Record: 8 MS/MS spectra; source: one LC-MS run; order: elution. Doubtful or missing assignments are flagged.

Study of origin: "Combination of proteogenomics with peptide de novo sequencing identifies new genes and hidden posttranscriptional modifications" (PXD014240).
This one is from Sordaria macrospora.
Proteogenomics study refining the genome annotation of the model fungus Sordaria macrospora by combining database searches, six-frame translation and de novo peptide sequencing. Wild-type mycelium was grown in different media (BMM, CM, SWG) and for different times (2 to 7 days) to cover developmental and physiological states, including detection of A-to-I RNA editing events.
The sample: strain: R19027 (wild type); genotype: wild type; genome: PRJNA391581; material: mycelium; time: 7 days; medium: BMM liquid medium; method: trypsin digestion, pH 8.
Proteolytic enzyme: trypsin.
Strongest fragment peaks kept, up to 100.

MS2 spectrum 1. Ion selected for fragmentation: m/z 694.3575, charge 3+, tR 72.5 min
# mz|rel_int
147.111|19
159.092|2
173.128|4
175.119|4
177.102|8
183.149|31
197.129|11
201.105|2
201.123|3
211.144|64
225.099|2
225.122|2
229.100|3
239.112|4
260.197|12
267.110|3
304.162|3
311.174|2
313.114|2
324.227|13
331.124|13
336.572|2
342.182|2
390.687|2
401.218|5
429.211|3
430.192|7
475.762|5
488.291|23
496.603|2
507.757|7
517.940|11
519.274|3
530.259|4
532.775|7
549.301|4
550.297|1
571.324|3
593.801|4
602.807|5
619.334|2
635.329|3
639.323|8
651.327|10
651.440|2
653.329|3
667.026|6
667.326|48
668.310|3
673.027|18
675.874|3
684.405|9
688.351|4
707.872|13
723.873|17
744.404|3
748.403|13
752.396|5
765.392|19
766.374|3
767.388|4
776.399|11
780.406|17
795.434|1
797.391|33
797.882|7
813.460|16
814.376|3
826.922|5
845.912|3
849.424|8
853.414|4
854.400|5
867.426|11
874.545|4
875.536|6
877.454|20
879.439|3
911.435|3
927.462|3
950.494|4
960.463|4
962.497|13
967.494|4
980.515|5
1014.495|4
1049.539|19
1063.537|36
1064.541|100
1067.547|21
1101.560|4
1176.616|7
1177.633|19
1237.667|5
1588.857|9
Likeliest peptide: (pyro)-EIGFTHISLSHELM(ox)PMIK
Chance of being right: 70%
Runners-up: none
Assigned peaks: 667.33 (b6), 797.39 (b14++), 488.29 (y4), 1067.55 (b10), 877.45 (y7), 1049.54 (b10-H2O), 147.11 (y1), 780.41 (b7), 723.87 (b13++), 962.50 (b9-H2O), 707.87 (y12++), 748.40 (y6), 260.20 (y2), 867.43 (b8), 197.13 (a2), 776.40 (y13++), 651.33 (y11++), 684.41 (y6-CH4SO), 849.42 (b8-H2O), 639.32 (a6), 507.76 (y8++), 602.81 (b11++), 980.52 (b9), 826.92 (y14++), 401.22 (a4), 530.26 (b5), 239.11 (int(TH)), 688.35 (prec-H2O+++), 173.13 (int(IS-CO)), 593.80 (b11-H2O++), 1014.50 (y8), 1101.56 (y9), 767.39 (y13-H2O++), 911.44 (b16++), 201.12 (int(IS)), 267.11 (int(HE)), 635.33 (y5), 571.32 (y5-CH4SO), 675.87 (y12-CH4SO++), 229.10 (int(PM)), 744.40 (y13-CH4SO++), 845.91 (b15++), 429.21 (b4), 619.33 (y11-CH4SO++), 225.10 (int(SH)), 342.18 (int(PMI)), 225.12 (b2), 201.11 (int(PM-CO))

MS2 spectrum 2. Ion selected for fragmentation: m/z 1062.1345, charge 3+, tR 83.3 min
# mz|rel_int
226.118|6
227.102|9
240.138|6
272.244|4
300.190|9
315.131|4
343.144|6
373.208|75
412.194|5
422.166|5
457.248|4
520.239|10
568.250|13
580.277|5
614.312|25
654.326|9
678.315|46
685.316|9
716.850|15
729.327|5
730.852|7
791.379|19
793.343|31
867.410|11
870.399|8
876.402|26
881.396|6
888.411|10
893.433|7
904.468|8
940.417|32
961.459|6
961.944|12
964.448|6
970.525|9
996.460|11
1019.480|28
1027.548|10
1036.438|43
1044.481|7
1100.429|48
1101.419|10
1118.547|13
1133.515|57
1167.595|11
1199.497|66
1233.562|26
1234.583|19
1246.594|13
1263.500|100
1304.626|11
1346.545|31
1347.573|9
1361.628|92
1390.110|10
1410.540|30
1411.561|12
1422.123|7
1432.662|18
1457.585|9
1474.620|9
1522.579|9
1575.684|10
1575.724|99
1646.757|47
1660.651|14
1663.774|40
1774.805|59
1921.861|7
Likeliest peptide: C(pyrocam)AKPGAWIEHLDVDAQFYC(cam)FDGTM(ox)PEK
Chance of being right: 70%
Runners-up: none
Assigned peaks: 1263.50 (y10), 1575.72 (b14), 1361.63 (b12), 373.21 (y3), 1199.50 (y10-CH4SO), 1774.81 (b16), 1133.52 (b10), 1100.43 (y9), 1646.76 (b15), 678.32 (y6), 1036.44 (y9-CH4SO), 940.42 (y8), 793.34 (y7), 614.31 (y6-CH4SO), 1246.59 (b11), 568.25 (b6), 867.41 (b8), 996.46 (b9), 520.24 (y4), 1474.62 (y12-CH4SO), 654.33 (int(PGAWIE)), 227.10 (int(PE)), 730.85 (b13++), 1921.86 (b17), 343.14 (b3), 961.46 (b17++), 226.12 (int(PGA)), 412.19 (int(PGAW)), 315.13 (int(DAQ))

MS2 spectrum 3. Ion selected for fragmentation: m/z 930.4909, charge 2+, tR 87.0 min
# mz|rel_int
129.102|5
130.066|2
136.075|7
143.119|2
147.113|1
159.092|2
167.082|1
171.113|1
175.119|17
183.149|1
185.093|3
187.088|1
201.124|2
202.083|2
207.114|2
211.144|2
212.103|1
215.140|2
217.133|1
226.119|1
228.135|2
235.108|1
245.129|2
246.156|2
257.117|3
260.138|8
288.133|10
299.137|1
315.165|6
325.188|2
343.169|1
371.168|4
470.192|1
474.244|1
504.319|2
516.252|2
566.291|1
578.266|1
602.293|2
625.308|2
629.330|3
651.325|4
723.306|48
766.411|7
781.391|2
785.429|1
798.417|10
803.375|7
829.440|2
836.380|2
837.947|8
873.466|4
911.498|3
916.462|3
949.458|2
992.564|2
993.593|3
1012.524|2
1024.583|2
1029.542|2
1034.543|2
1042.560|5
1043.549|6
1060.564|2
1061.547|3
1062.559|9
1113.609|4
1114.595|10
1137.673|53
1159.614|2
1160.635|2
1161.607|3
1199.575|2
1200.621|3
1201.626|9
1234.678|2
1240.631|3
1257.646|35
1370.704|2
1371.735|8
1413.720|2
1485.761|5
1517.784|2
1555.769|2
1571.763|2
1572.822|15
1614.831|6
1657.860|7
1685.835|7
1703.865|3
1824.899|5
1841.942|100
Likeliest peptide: NAPFGVDLLLPQVGGNAR + a sodium ion in place of a proton (+21.982 Da) (site open)
Chance of being right: 90%
Runners-up: none
Organism: Sordaria macrospora
Assigned peaks: 1137.67 (y11), 723.31 (b7), 1257.65 (y12-NH3), 175.12 (y1), 798.42 (y8), 1062.56 (b10), 837.95 (y16++), 1657.86 (y16-NH3), 1685.84 (b17), 1614.83 (b16), 873.47 (y17++), 911.50 (y9), 629.33 (y12-NH3++), 781.39 (y8-NH3), 949.46 (b9), 228.14 (int(QV)), 1413.72 (y14-NH3), 829.44 (y16-NH3++), 1024.58 (y10), 1159.61 (b11), 246.16 (y2), 325.19 (int(PQV)), 245.13 (int(PF)), 211.14 (int(LP)), 836.38 (b8), 217.13 (int(PF-CO)), 343.17 (y3-NH3), 226.12 (int(PQ)), 183.15 (int(LP-CO)), 474.24 (y5)

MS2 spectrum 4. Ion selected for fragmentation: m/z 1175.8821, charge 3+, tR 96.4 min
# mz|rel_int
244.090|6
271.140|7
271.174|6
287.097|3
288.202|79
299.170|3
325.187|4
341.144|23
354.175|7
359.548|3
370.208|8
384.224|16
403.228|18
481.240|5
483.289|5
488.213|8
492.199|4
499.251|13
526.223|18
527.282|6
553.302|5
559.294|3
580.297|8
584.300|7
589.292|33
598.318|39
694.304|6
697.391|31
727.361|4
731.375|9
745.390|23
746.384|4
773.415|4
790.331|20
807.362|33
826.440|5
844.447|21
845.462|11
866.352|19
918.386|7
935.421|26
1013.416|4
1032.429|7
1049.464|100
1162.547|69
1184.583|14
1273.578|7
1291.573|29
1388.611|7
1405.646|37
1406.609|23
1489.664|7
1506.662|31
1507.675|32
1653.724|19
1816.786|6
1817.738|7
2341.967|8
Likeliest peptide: VAGAALDVFPNEPAANGDYFTNELNQW(diox)GEDLR
Chance of being right: 90%
Runners-up: none
Chemical formula: C155H225N41O54
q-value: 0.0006
Organism: Sordaria macrospora
Assigned peaks: 1049.46 (y8), 288.20 (y2), 1162.55 (y9), 598.32 (b7), 1405.65 (y11), 807.36 (y6), 589.29 (y5), 1507.68 (y12 isotope), 697.39 (b8), 1506.66 (y12), 1291.57 (y10), 935.42 (y7), 341.14 (int(PNE)), 1406.61 (y24-NH3++), 844.45 (b9), 790.33 (y6-NH3), 1653.72 (y13), 403.23 (y3), 526.22 (int(PAANGD)), 1184.58 (b12), 370.21 (b5), 488.21 (int(FPNE)), 271.14 (int(AGAA)), 918.39 (y7-NH3), 354.18 (int(PAAN)), 1273.58 (y10-H2O), 1388.61 (y11-NH3), 1489.66 (y12-NH3), 1032.43 (y8-NH3), 1816.79 (y14), 271.17 (y2-NH3), 244.09 (int(NE)), 694.30 (y11-H2O++), 483.29 (b6), 826.44 (b9-H2O), 287.10 (int(NGD)), 299.17 (b4)

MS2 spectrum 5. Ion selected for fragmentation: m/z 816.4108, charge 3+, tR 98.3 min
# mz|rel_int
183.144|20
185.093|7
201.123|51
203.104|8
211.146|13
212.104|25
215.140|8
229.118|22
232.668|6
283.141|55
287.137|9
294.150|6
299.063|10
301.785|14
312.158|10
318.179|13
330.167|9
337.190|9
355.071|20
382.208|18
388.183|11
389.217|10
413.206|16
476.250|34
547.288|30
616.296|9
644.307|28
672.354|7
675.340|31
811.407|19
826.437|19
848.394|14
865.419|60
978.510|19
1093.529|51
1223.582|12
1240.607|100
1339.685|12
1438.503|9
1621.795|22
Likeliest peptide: DITTGQPIPNAVFDIW(kyn)QASANGK
Chance of being right: 90%
Runners-up: none
Chemical formula: C108H167N29O36
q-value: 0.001
Organism: Sordaria macrospora
Assigned peaks: 1240.61 (y11), 865.42 (y8), 283.14 (int(GQP)), 201.12 (a2), 1093.53 (y10), 476.25 (y5), 675.34 (y7), 547.29 (y6), 644.31 (int(PNAVFD)), 212.10 (int(PN)), 1621.80 (y15), 229.12 (b2), 826.44 (b8), 978.51 (y9), 811.41 (y15++), 382.21 (int(PNAV)), 413.21 (b4-H2O), 848.39 (y8-NH3), 318.18 (y3), 211.15 (int(PI)), 1223.58 (y11-NH3), 1339.69 (y12), 388.18 (int(TTGQ)), 312.16 (b3-H2O), 389.22 (y4), 287.14 (int(TGQ)), 330.17 (b3), 616.30 (b6), 215.14 (int(IT)), 203.10 (int(TT)), 185.09 (int(TT-H2O))

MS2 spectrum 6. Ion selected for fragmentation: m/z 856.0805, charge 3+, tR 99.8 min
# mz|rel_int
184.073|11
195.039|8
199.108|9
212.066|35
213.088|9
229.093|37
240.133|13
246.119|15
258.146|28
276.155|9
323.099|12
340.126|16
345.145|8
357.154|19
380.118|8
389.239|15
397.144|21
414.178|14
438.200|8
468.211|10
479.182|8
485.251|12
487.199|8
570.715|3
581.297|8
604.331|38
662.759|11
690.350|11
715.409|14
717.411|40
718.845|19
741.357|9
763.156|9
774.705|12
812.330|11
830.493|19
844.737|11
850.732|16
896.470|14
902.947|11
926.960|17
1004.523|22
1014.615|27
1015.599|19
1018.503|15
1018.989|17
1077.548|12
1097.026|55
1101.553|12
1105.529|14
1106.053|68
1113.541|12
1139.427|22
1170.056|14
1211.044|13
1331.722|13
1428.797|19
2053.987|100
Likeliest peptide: NNQGVSDSALDGQLDALILSQLEK, carrying a calcium ion in place of two protons (+37.947 Da) at an undetermined site
Chance of being right: 40%
Runners-up: none
Assigned peaks: 2053.99 (y19), 1097.03 (y21-NH3++), 717.41 (y6), 604.33 (y5), 229.09 (b2), 212.07 (b2-NH3), 258.15 (y2-H2O), 1014.62 (y9), 1139.43 (b11), 397.14 (b4-NH3), 357.15 (b3), 830.49 (y7), 1018.99 (y19-NH3++), 340.13 (b3-NH3), 1018.50 (y19-H2O++), 389.24 (y3), 1105.53 (y21++), 414.18 (b4), 276.16 (y2)

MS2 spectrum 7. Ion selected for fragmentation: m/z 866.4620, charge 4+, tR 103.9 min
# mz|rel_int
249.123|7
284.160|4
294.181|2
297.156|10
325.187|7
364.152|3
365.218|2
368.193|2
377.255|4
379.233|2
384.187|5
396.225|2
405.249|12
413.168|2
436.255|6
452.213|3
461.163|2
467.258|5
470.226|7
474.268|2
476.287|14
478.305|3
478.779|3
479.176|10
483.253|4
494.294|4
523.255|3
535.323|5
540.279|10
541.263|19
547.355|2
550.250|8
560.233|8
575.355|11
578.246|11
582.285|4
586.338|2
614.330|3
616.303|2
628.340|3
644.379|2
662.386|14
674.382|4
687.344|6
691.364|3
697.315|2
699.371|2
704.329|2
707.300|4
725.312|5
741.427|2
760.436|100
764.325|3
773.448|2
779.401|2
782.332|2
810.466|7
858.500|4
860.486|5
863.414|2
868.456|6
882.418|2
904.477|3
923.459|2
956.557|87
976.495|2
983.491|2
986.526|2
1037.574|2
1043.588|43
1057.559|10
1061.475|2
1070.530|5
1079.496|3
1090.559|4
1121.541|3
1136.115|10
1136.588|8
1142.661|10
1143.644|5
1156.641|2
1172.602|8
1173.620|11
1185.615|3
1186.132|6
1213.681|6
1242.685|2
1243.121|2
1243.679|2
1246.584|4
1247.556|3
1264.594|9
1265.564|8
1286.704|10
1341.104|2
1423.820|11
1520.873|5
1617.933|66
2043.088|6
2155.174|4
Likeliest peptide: TFDDVFGPSLNAPAQSPTPPPLAVSPVPQVAAFK
Chance of being right: 90%
Runners-up: none
Chemical formula: C161H244N38O47
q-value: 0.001
Organism: Sordaria macrospora
Termini: one end was not made by the enzyme
Assigned peaks: 760.44 (y7), 956.56 (y9), 1617.93 (y16), 1043.59 (y10), 476.29 (int(PPPLA)), 405.25 (int(PPPL)), 1423.82 (y14), 575.36 (int(PPPLAV)), 578.25 (b5), 297.16 (int(PAQ)), 1142.66 (y11), 479.18 (b4), 1264.59 (b12), 550.25 (a5), 560.23 (b5-H2O), 249.12 (b2), 325.19 (int(VPQ)), 436.26 (y4), 1213.68 (y12), 1520.87 (y15), 384.19 (int(PAQS)), 467.26 (int(PQVAA)), 725.31 (b6), 535.32 (y5), 582.29 (int(PAQSPT)), 483.25 (int(PSLNA)), 707.30 (b6-H2O), 1246.58 (b12-H2O), 284.16 (int(VSP)), 364.15 (b3), 478.31 (int(PPLAV)), 614.33 (int(PQVAAF)), 1247.56 (b12-NH3), 1079.50 (b10), 764.33 (b7-H2O), 478.78 (y9++), 396.23 (int(LNAP)), 365.22 (y3), 379.23 (int(PPLA)), 294.18 (y2), 782.33 (b7), 368.19 (int(APAQ)), 461.16 (b4-H2O), 697.32 (a6)

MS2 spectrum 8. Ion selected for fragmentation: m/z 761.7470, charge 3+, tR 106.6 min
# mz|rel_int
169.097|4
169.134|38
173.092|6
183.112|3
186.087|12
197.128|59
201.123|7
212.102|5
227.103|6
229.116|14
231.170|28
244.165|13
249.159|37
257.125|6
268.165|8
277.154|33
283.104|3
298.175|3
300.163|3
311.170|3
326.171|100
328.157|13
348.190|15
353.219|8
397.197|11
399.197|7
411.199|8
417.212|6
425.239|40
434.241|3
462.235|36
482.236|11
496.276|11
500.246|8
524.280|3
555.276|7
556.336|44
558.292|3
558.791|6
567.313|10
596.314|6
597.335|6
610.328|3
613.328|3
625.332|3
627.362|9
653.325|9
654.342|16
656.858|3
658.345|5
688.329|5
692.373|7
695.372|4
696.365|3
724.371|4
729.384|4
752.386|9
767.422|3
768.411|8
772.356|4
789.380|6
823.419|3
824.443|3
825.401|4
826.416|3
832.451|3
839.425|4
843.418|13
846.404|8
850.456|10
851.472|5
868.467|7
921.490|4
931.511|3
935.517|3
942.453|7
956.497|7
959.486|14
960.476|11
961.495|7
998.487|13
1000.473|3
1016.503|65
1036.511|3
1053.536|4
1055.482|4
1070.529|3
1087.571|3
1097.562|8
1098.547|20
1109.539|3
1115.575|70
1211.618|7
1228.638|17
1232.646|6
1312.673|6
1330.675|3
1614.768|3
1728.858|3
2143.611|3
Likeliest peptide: YLANPETGLGVLTAGGAAAPVEVL
Chance of being right: 99%
Runners-up: none
Chemical formula: C103H167N25O33
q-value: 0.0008
Organism: Sordaria macrospora
Termini: one end was not made by the enzyme
Assigned peaks: 326.17 (int(PVE)), 1115.58 (b11), 1016.50 (b10), 197.13 (int(PV)), 556.34 (y5), 425.24 (int(PVEV)), 169.13 (int(PV-CO)), 249.16 (a2), 462.24 (b4), 277.15 (b2), 231.17 (y2), 1098.55 (b11-NH3), 1228.64 (b12), 348.19 (b3), 959.49 (b9), 229.12 (int(VE)), 998.49 (b10-H2O), 186.09 (int(AN)), 627.36 (y6), 268.17 (int(APV)), 846.40 (b8), 1097.56 (b11-H2O), 201.12 (int(VE-CO)), 1211.62 (b12-NH3), 942.45 (b9-NH3), 555.28 (int(PETGLG)), 1312.67 (b13-NH3), 173.09 (int(TA)), 257.13 (int(AGGA)), 227.10 (int(PE)), 789.38 (b7), 688.33 (b6), 212.10 (int(NP)), 772.36 (b7-NH3), 169.10 (int(AP)), 1087.57 (a11), 434.24 (a4), 311.17 (int(AAAP))